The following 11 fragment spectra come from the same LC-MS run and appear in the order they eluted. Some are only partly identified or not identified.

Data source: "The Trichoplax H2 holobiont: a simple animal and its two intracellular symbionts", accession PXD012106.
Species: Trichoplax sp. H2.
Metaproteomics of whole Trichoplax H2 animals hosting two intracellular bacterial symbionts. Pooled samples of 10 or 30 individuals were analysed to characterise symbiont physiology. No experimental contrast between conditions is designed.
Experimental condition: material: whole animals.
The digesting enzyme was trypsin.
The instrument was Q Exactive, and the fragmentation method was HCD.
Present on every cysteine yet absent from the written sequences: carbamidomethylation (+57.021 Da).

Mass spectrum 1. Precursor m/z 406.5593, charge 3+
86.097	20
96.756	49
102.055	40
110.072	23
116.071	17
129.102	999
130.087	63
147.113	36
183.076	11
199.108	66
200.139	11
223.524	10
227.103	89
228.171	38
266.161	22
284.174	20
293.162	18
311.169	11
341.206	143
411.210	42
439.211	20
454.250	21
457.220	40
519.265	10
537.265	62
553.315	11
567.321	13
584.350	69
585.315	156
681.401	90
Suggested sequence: [-17.0265]-QAKPEPPRPSK - 99%
Modified residues: cyclisation to pyroglutamate on the N-terminus | Monoisotopic mass: 1216.6564 Da | Precursor mass error: -0.3 ppm
Fragment matches: 129.102 -> y1-18, 341.206 -> y6(2+), 681.401 -> y6, 584.350 -> y5, 130.087 -> y1-17, 537.265 -> b5, 102.055 -> imm. E, 147.113 -> y1, 454.250 -> y8(2+), 293.162 -> b3-18, 567.321 -> y5-17, 311.169 -> b3, 183.076 -> b2

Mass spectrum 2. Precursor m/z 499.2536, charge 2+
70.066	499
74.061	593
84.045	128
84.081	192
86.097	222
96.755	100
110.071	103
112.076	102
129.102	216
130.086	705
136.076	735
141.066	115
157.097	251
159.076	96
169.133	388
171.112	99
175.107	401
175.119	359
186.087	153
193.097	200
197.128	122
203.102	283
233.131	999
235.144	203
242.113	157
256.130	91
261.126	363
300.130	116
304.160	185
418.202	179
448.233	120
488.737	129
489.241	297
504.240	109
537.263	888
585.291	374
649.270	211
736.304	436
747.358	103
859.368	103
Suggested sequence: ANNIHCLR - 90%
Modified residues: only the fixed ones | Monoisotopic mass: 996.4923 Da | Precursor mass error: +0.3 ppm
Fragment matches: 585.291 -> y4, 175.119 -> y1, 86.097 -> imm. L/I, 186.087 -> b2, 448.233 -> y3, 300.130 -> b3, 110.071 -> imm. H

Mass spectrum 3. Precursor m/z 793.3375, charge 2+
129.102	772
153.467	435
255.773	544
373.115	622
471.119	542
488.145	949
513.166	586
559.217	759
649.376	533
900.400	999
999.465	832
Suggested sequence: CPDDVVAACHNAEK - 90%
Modified residues: only the fixed ones | Monoisotopic mass: 1584.6661 Da | Precursor mass error: -3.5 ppm
Fragment matches: 900.400 -> y8, 488.145 -> b4, 999.465 -> y9, 129.102 -> y1-18, 373.115 -> b3

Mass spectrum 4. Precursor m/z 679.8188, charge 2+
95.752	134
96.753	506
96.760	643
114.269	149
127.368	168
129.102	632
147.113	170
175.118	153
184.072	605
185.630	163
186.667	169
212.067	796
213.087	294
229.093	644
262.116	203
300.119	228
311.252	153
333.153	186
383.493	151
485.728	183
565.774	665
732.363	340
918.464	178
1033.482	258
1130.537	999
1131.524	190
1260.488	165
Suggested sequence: NNPDSVTDNVAGR - 90%
Modified residues: none | Monoisotopic mass: 1357.6222 Da | Precursor mass error: +0.6 ppm
Fragment matches: 1130.537 -> y11, 212.067 -> b2-17, 565.774 -> y11(2+), 229.093 -> b2, 732.363 -> y7, 213.087 -> internal PD, 1033.482 -> y10, 300.119 -> internal PDS, 918.464 -> y9, 175.118 -> y1

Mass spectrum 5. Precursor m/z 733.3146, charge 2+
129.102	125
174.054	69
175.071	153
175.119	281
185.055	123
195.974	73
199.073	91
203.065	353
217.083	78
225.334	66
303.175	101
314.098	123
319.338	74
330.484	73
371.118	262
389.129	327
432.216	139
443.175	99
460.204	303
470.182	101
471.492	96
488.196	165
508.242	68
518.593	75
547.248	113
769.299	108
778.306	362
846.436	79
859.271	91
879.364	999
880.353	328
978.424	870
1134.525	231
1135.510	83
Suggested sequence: DSEGVVTCADEQR - 99%
Modified residues: only the fixed ones | Monoisotopic mass: 1464.6151 Da | Precursor mass error: -0.3 ppm
Fragment matches: 879.364 -> y7, 978.424 -> y8, 778.306 -> y6, 203.065 -> b2, 389.129 -> b4, 460.204 -> a5, 175.119 -> y1, 371.118 -> b4-18, 1134.525 -> y10, 488.196 -> b5, 175.071 -> a2, 432.216 -> y3, 314.098 -> b3-18, 185.055 -> b2-18, 547.248 -> y4, 303.175 -> y2, 470.182 -> b5-18, 217.083 -> internal SE

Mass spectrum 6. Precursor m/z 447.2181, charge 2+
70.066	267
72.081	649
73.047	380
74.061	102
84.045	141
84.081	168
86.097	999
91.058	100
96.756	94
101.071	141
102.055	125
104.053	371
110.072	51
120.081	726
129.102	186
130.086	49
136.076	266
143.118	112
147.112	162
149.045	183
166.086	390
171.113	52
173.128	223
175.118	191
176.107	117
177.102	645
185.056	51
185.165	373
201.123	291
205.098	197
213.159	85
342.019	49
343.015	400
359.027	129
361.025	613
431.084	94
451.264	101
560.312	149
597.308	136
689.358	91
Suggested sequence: NRPQTMF - 85%
Modified residues: none | Monoisotopic mass: 892.4225 Da | Precursor mass error: -1.0 ppm
Fragment matches: 120.081 -> imm. F, 166.086 -> y1, 104.053 -> imm. M, 70.066 -> imm. P, 84.045 -> imm. Q-17, 101.071 -> imm. Q, 597.308 -> b5, 74.061 -> imm. T

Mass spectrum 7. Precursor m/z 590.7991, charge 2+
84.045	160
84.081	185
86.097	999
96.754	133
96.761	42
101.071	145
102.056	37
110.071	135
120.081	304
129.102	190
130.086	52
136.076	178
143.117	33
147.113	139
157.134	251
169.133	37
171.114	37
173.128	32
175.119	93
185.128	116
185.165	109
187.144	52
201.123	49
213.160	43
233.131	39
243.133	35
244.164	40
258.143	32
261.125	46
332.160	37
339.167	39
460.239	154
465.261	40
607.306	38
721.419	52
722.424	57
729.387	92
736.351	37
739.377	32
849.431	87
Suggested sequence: ALM[+15.9949]LEFPTDK - 99%
Modified residues: oxidation on M3 | Monoisotopic mass: 1179.5846 Da | Precursor mass error: -0.8 ppm
Fragment matches: 86.097 -> imm. L/I, 120.081 -> imm. F, 157.134 -> a2, 129.102 -> y1-18, 84.081 -> imm. K-17, 84.045 -> imm. E-18, 460.239 -> y4, 147.113 -> y1, 185.128 -> b2, 849.431 -> y7, 130.086 -> y1-17, 261.125 -> internal LM[+15.9949], 233.131 -> internal LM[+15.9949]-28, 607.306 -> y5, 736.351 -> y6, 332.160 -> b3, 102.056 -> imm. E, 243.133 -> internal LE

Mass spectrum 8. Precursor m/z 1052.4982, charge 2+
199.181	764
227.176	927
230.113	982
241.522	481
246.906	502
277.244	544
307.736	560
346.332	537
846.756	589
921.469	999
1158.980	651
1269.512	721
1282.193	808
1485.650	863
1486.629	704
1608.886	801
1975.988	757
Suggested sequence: LLTQYTDTSCPSNFDTIK - 60%
Fragment matches: 921.469 -> y8, 227.176 -> b2, 1485.650 -> y13, 199.181 -> a2

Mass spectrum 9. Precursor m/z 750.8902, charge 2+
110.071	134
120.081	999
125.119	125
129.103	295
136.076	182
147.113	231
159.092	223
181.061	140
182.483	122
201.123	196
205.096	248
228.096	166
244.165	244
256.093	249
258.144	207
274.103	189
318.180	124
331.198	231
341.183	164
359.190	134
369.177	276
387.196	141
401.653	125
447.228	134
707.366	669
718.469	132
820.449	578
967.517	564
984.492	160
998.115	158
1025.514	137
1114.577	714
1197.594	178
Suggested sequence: ESGLFFIAYAASPK - 99%
Modified residues: none | Monoisotopic mass: 1499.7660 Da | Precursor mass error: -0.1 ppm
Fragment matches: 120.081 -> imm. F, 1114.577 -> y10, 707.366 -> y7, 820.449 -> y8, 967.517 -> y9, 129.103 -> y1-18, 369.177 -> b4-18, 256.093 -> b3-18, 244.165 -> y2, 331.198 -> y3, 147.113 -> y1, 258.144 -> internal SGL, 274.103 -> b3, 136.076 -> imm. Y, 318.180 -> internal GLF

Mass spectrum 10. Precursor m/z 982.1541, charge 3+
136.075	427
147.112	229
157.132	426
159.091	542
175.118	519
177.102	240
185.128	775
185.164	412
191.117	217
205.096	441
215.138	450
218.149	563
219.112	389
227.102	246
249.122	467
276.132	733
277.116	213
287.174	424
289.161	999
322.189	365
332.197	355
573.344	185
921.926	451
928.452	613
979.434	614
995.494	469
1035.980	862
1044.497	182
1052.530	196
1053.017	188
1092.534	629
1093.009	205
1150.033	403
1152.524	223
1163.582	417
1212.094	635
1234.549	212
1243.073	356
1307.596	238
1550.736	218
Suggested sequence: GFAFVTFANPADVDKVLESGPHQLDNR - 90%
Modified residues: none | Monoisotopic mass: 2943.4515 Da | Precursor mass error: -3.8 ppm
Fragment matches: 289.161 -> y2, 276.132 -> b3, 1212.094 -> y22(2+), 175.118 -> y1, 995.494 -> y18(2+), 205.096 -> b2, 177.102 -> a2, 1152.524 -> y10, 1052.530 -> b10

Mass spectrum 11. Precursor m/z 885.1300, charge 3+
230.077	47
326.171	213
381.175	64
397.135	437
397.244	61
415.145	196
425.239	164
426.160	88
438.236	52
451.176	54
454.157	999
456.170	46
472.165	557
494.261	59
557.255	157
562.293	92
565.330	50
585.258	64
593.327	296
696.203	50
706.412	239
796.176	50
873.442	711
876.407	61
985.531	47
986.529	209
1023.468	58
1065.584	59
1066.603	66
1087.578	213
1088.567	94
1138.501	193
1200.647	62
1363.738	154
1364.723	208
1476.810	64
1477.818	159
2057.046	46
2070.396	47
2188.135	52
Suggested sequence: [-17.0265]-QSDTGIPAPDLVIYLTLPVDQATSR - 90%
Modified residues: cyclisation to pyroglutamate on the N-terminus | Monoisotopic mass: 2652.3647 Da | Precursor mass error: +1.3 ppm
Fragment matches: 454.157 -> b5-18, 873.442 -> y8, 472.165 -> b5, 397.135 -> b4-18, 593.327 -> internal PAPDLV, 326.171 -> internal PDL, 1087.578 -> y10, 986.529 -> y9, 415.145 -> b4, 425.239 -> internal PDLV, 557.255 -> a6, 1363.738 -> y12, 562.293 -> y5, 381.175 -> internal PAPD, 585.258 -> b6, 1476.810 -> y13, 1200.647 -> y11, 494.261 -> internal PAPDL